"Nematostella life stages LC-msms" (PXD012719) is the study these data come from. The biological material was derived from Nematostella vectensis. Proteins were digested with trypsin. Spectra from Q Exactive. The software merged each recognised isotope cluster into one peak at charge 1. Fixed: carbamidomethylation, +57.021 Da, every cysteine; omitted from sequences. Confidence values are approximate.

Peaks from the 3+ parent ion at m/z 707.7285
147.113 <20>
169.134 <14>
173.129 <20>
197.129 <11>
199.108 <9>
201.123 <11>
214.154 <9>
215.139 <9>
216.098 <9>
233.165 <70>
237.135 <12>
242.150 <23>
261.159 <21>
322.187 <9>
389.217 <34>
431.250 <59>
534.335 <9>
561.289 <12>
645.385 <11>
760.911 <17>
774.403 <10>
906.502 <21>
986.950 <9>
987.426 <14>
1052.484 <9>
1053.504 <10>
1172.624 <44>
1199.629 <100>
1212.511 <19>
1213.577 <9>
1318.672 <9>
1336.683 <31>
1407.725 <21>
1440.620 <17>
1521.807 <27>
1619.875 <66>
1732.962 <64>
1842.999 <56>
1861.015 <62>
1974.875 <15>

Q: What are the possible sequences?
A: FIQLVLAHPALKNDGDLEK, confident, 99%

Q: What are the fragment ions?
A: 147.113 [y1], 214.154 [int IQ-CO], 233.165 [a2], 242.150 [int IQ], 261.159 [b2], 322.187 [int LAH], 389.217 [b3], 561.289 [y5], 760.911 [y14++], 1199.629 [y11], 1318.672 [y12-H2O], 1336.683 [y12], 1407.725 [y13], 1619.875 [y15], 1842.999 [y17-H2O], 1861.015 [y17]

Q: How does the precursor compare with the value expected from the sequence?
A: The mass error is +0.3 ppm, as the calculated m/z is 707.7283.

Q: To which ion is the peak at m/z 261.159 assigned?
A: m/z 261.159 = b2; the first 2 residues (FI), charge 1+.

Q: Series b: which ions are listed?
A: b2 and b3.